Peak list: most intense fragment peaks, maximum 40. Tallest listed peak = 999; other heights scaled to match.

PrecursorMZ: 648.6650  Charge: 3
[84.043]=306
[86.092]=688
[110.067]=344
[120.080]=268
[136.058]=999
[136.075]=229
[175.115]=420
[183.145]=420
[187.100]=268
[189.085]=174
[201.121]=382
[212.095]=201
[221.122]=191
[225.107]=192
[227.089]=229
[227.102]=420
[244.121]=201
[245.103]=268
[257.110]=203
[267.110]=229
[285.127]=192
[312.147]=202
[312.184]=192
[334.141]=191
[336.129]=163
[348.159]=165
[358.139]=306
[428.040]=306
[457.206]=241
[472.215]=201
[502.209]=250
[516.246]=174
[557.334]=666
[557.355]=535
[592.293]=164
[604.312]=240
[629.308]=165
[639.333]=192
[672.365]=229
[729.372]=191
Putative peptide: LSPEMVSADTLAGDPITAR
Posterior probability: 60%
Lower-ranked matches: another sequence or form - 40%
Neutral mass: 1942.973 Da
Peaks accounted for: 201.121 (b2) | 557.334 (y5) | 592.293 (y12-NH3^2) | 672.365 (y6)

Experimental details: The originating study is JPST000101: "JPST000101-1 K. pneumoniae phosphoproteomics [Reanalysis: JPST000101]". The biological source of the sample is Klebsiella pneumoniae. The sample: extract: phosphopeptide enrichment. Enzyme: trypsin. Instrument: TripleTOF 5600.